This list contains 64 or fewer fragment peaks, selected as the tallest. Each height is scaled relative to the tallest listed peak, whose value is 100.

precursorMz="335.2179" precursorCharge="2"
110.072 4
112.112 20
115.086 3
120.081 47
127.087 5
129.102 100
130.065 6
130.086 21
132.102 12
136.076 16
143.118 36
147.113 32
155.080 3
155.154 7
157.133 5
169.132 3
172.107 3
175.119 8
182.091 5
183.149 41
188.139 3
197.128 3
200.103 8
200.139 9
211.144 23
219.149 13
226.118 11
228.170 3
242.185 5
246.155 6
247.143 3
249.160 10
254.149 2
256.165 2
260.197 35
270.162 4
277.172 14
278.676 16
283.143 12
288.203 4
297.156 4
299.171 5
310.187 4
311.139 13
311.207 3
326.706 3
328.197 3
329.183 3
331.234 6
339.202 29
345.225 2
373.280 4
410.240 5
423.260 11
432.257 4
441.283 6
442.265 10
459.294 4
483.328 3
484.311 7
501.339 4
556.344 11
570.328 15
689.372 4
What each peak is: 147.11 = y1; 260.20 = y2; 373.28 = y3; 226.12 = b3; 297.16 = b4; 410.24 = b5; 129.10 = y1-H2O; 130.09 = y1-NH3; 242.19 = y2-H2O; 326.71 = parent-NH3(2+)
Call: AGPALLK 65%; or APGALLK 25%
These differ by one swap of neighbours.
Observed mass: 668.421 Da

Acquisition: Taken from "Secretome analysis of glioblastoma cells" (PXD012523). In terms of species, the sample is from Homo sapiens. Sample conditions: strain: LN308 glioblastoma cell line; material: conditioned medium (secretome); medium: serum-free DMEM; extract: ethanol-precipitated proteins, tryptic digest. Proteolysis was carried out with trypsin. Mass spectrometer: Q Exactive. Fragmentation method: HCD.